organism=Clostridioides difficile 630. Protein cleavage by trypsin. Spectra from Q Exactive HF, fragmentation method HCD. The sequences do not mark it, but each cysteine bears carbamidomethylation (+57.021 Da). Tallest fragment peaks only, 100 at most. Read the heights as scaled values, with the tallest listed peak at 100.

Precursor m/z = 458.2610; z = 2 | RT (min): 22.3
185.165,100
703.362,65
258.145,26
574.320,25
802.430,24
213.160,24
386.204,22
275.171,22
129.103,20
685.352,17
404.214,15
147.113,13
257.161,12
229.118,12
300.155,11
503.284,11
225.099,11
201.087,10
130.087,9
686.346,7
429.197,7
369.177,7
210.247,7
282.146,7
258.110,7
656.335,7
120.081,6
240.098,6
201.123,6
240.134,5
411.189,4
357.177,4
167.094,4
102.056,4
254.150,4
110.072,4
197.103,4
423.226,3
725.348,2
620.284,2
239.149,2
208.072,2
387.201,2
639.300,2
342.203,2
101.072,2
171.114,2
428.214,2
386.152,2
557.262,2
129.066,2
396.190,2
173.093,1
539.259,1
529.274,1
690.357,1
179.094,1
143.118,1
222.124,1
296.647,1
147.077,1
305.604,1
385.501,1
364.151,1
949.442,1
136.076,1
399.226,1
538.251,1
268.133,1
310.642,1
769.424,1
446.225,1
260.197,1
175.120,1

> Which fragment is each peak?
147.113 is y1; 275.171 is y2; 404.214 is y3; 503.284 is y4; 574.320 is y5; 703.362 is y6; 802.430 is y7; 213.160 is b2; 342.203 is b3; 129.103 is y1-H2O; 130.087 is y1-NH3; 257.161 is y2-H2O; 258.145 is y2-NH3; 386.204 is y3-H2O; 685.352 is y6-H2O; 185.165 is a2; 143.118 is int AV-CO; 171.114 is int AV; 173.093 is int EA-CO; 201.087 is int EA; 201.123 is int VE-CO; 229.118 is int VE; 240.098 is int EQ-H2O; 258.110 is int EQ; 282.146 is int VEA-H2O; 300.155 is int VEA; 357.177 is int VEQ; 399.226 is int VEAV; 428.214 is int AVEQ; 429.197 is int EAVE; 101.072 is imm Q; 102.056 is imm E

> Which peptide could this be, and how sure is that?
* IVEAVEQK	secure, 99%

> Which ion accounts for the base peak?
The peak at m/z 185.165 is the ion a2, which here means the first 2 residues (IV), charge 1+, minus CO.

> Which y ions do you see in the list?
y1, y2, y3, y4, y5, y6 and y7.